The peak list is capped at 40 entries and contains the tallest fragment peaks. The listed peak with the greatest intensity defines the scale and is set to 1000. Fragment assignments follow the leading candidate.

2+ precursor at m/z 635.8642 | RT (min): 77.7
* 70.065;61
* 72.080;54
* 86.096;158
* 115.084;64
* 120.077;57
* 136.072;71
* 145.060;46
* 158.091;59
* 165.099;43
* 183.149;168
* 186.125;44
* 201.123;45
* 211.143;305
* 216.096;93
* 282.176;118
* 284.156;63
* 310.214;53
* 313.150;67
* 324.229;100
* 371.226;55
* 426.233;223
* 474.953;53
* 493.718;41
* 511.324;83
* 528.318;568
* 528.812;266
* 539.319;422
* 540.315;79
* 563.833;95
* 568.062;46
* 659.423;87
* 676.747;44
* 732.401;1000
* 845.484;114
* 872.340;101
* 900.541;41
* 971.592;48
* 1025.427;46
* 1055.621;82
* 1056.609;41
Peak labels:
70.065 imm. P
86.096 imm. L/I
145.060 b2
158.091 y1-17
183.149 int(PL-28)
211.143 int(PL)
216.096 b3
313.150 b4
324.229 int(PLI)
426.233 b5
511.324 a6
528.318 y9^2+
539.319 b6
563.833 y10^2+
732.401 y6
845.484 y7
1055.621 y9
Rank 1: SGAPLIPLAEFR
Est. probability: 0.90
Modified residues: none; Molecular formula: C59H95N15O16; Monoisotopic mass: 1269.7081 Da; Mass error: +4.5 ppm; Protein match: UspA domain-containing protein (L484_023651, W9RS34); Location: 56-67; Neutral mass: 1269.714 Da; Residues whose order the peaks leave open: S1-G2, P7-R12

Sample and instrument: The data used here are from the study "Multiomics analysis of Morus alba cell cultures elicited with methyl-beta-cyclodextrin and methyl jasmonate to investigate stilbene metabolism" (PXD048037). Organism of origin: Morus alba. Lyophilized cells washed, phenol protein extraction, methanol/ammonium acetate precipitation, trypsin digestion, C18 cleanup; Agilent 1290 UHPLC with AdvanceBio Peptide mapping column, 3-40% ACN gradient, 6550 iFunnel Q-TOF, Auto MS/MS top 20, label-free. Recorded for this sample: material: suspension culture cells; extract: total protein, phenol extraction, tryptic digest; time: 72 h. Digestion was done with trypsin. The peptide ions were fragmented by CID; the mass spectrometer was 6550 iFunnel Q-TOF LC/MS.